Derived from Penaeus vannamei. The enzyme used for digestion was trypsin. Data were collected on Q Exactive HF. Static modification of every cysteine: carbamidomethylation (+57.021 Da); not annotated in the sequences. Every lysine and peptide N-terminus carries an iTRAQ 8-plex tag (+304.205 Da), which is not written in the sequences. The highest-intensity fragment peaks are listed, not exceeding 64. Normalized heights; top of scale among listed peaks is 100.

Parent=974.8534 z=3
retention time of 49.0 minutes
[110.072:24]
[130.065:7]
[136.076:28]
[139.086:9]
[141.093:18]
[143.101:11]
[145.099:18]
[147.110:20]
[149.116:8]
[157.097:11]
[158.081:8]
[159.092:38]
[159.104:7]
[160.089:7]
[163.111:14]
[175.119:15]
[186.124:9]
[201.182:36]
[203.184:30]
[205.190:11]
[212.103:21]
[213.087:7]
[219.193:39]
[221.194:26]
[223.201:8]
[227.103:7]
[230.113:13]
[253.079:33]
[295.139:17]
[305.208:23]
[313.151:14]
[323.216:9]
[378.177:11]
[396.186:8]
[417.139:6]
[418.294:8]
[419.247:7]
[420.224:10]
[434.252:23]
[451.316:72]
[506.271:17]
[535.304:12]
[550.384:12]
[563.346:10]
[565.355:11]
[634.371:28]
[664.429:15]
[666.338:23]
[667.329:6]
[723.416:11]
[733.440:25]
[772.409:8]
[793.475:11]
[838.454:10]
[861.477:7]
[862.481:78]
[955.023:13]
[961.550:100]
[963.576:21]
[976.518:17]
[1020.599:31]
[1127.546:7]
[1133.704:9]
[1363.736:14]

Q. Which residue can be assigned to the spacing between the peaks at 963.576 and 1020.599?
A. Gap: 57.023 | Match: glycine (G) | Residue mass: 57.021

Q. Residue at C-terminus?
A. K (lysine).

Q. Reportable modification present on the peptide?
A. No modifications to list.

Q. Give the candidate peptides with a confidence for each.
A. ETVVEVPNTTWNDIGGLENVK - almost certain, 99%

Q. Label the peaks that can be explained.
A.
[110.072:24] n/a
[130.065:7] n/a
[136.076:28] n/a
[139.086:9] n/a
[141.093:18] n/a
[143.101:11] n/a
[145.099:18] n/a
[147.110:20] n/a
[149.116:8] n/a
[157.097:11] n/a
[158.081:8] n/a
[159.092:38] Imm-W
[159.104:7] n/a
[160.089:7] n/a
[163.111:14] n/a
[175.119:15] n/a
[186.124:9] n/a
[201.182:36] n/a
[203.184:30] n/a
[205.190:11] n/a
[212.103:21] int(PN)
[213.087:7] n/a
[219.193:39] n/a
[221.194:26] n/a
[223.201:8] n/a
[227.103:7] n/a
[230.113:13] n/a
[253.079:33] n/a
[295.139:17] int(PNT-H2O)
[305.208:23] n/a
[313.151:14] int(PNT)
[323.216:9] n/a
[378.177:11] n/a
[396.186:8] n/a
[417.139:6] n/a
[418.294:8] n/a
[419.247:7] n/a
[420.224:10] n/a
[434.252:23] b1
[451.316:72] y1
[506.271:17] n/a
[535.304:12] b2
[550.384:12] y2
[563.346:10] n/a
[565.355:11] n/a
[634.371:28] b3
[664.429:15] y3
[666.338:23] n/a
[667.329:6] n/a
[723.416:11] n/a
[733.440:25] b4
[772.409:8] n/a
[793.475:11] y4
[838.454:10] n/a
[861.477:7] n/a
[862.481:78] b5
[955.023:13] n/a
[961.550:100] b6
[963.576:21] y6
[976.518:17] n/a
[1020.599:31] y7
[1127.546:7] n/a
[1133.704:9] n/a
[1363.736:14] n/a

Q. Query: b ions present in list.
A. b1, b2, b3, b4, b5 and b6.

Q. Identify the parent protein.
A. vesicle-fusing ATPase (C7M84_002897, A0A423TPP0), residues 461 to 481.

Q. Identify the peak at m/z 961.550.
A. The peak at m/z 961.550 comes from b6, that is, the first 6 residues (ETVVEV), charge 1+.